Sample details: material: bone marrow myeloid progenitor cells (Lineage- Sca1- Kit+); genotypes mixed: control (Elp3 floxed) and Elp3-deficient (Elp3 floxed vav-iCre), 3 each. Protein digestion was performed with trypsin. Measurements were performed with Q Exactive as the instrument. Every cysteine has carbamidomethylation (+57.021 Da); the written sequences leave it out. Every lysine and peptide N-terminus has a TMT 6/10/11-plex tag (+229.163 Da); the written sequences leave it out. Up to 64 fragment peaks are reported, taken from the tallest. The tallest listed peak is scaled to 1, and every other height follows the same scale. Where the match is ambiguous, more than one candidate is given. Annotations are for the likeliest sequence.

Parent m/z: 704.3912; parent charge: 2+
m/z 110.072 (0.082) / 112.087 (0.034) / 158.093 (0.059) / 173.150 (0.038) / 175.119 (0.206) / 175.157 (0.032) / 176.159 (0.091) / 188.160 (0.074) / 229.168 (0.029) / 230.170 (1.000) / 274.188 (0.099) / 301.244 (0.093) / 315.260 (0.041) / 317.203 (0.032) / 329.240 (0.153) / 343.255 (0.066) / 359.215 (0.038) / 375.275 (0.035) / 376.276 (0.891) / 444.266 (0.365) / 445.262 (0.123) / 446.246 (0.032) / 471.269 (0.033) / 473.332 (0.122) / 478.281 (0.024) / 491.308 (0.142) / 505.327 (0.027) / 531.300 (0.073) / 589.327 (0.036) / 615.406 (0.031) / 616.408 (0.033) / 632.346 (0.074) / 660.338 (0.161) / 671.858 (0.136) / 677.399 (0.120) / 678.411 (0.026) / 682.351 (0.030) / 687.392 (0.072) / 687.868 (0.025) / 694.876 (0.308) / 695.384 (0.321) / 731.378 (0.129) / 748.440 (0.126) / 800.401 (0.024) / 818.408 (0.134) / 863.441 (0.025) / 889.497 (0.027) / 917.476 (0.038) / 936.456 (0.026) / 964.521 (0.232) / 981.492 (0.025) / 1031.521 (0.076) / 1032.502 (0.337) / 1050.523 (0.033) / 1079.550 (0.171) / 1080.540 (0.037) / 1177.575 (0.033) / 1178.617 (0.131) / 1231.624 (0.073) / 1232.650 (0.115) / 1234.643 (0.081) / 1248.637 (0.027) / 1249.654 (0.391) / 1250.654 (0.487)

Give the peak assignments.
y1 +K at 376.28, y2 +D at 491.31, y4 +SV at 677.40, y5 +A at 748.44, y7 +SE at 964.52, y8 +D at 1079.55, b1 +V at 329.24, b2 +D at 444.27, b3 +S at 531.30, b4 +E at 660.34, b5 +A at 731.38, b6 +S at 818.41, b7 +V at 917.48, b8 +D at 1032.50, b6-H2O at 800.40, a1 at 301.24, a4 at 632.35, parent-H2O 2+ at 695.38, tag ion at 230.17

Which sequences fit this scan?
VDSEASVDK
Posterior probability: 0.99
Close rivals: none

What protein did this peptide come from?
Delta-1-pyrroline-5-carboxylate synthase (Aldh18a1, Q9Z110), residues 588 to 596.